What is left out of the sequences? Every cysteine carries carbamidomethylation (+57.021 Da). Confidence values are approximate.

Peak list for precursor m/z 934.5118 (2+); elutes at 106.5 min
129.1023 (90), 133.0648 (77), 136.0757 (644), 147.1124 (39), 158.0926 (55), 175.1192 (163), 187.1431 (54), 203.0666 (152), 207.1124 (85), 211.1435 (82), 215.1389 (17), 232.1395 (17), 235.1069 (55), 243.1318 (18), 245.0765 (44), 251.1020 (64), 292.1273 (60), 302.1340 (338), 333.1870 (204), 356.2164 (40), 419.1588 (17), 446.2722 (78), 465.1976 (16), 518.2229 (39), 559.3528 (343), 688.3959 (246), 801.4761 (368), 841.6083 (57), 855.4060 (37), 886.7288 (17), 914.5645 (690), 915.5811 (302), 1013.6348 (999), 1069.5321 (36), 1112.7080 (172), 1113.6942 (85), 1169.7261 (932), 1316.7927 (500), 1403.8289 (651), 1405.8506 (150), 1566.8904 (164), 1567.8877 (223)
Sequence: SDVYSFGVVLLELITGR
Match probability: 45%
Next best: SDVYSFGVVLLELLTGR [45%]; SDVYSFGVVLLEILTGR [5%]
I/L variants: identical fragment masses.
Neutral mass: 1867.009 Da
Peak identities (first sequence):
mz,ion
175.1192,y1
232.1395,y2
333.1870,y3
446.2722,y4
559.3528,y5
688.3959,y6
801.4761,y7
914.5645,y8
1013.6348,y9
1112.7080,y10
1169.7261,y11
1316.7927,y12
1403.8289,y13
1566.8904,y14
203.0666,b2
302.1340,b3
465.1976,b4
158.0926,y1-17
187.1431,internal-IT-28
207.1124,internal-SF-28
215.1389,internal-IT
235.1069,internal-SF
243.1318,internal-LE
251.1020,internal-YS
292.1273,internal-SFG
356.2164,internal-LLE
136.0757,imm(Y)
1567.8877,y14 iso1

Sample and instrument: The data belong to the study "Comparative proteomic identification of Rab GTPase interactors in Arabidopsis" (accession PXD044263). Sample source (organism): Arabidopsis thaliana. Conditions of this sample: strain: Col-0; material: roots; treatment: naphthyl acetic acid; dose: 5 µM; time: 3 days after treatment (17 days growth); medium: 0.3x Murashige and Skoog, 1% sucrose, liquid; extract: anti-GFP co-immunoprecipitation of crosslinked microsomes. The digesting enzyme was trypsin. Acquired on Q Exactive.